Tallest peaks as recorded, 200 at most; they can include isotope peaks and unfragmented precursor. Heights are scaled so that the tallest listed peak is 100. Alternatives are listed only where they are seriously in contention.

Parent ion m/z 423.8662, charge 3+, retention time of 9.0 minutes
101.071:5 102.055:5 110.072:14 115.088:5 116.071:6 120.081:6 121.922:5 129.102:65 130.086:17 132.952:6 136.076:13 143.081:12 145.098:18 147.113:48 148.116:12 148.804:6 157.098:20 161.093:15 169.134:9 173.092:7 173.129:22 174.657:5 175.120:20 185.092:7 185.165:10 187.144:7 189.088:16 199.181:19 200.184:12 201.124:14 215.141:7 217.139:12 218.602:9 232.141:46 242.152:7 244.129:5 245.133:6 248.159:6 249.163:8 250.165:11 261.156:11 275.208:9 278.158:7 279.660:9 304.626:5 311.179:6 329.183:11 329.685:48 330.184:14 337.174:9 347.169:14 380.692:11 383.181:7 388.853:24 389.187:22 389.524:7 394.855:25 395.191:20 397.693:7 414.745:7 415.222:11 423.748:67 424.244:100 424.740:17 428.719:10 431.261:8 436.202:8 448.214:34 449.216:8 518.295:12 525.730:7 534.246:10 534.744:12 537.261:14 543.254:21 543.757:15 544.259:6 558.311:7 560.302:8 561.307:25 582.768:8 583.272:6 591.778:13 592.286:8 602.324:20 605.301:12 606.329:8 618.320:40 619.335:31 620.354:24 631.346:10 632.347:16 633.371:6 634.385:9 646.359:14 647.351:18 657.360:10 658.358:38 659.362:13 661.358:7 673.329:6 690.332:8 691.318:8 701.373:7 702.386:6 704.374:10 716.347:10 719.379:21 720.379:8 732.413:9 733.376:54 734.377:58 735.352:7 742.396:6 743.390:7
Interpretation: SPNDHTGLTDGR, secure, 99%
Elemental formula: C50H80N18O21
Monoisotopic mass: 1268.5745 Da
Intensity explained: 23%
Cleavages seen: 10 of 11
Protein: Conserved repeat domain protein (Celly_3091, F0RDG6)
Position in protein: 2017-2028
Organism: Cellulophaga lytica
Order not fixed by the main ion series: N3-D4
Ions assigned: Imm-H = 110.072 | a2 = 157.098 | y1 = 175.120 | b2 = 185.092 | y2 = 232.141 | y3 = 347.169 | y11+++ = 394.855 | y11+++ M+1 = 395.191 | y8++ = 428.719 | y4 = 448.214 | y4 M+1 = 449.216 | y10-H2O++ = 534.246 | y10-NH3++ = 534.744 | y10++ = 543.254 | y10++ M+1 = 543.757 | y10++ M+2 = 544.259 | y5 = 561.307 | y11-H2O++ = 582.768 | y11-H2O++ M+1 = 583.272 | y11++ = 591.778 | y6 = 618.320 | y7 = 719.379 | y7 M+1 = 720.379

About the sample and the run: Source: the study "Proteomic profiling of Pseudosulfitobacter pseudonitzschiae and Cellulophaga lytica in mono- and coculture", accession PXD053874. Organisms in this study: Cellulophaga lytica and Pseudosulfitobacter pseudonitzschiae. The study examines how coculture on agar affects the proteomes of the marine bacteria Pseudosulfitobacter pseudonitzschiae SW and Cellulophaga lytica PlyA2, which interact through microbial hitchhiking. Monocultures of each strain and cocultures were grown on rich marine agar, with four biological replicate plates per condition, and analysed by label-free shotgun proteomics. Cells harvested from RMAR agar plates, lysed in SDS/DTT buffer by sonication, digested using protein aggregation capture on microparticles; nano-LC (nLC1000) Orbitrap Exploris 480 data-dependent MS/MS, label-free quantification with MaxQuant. Recorded for this sample: material: cells from agar colonies; medium: RMAR agar (1.2% agar). Proteins were subjected to digestion with trypsin. Precursors were fragmented using HCD; instrument: Orbitrap Exploris 480.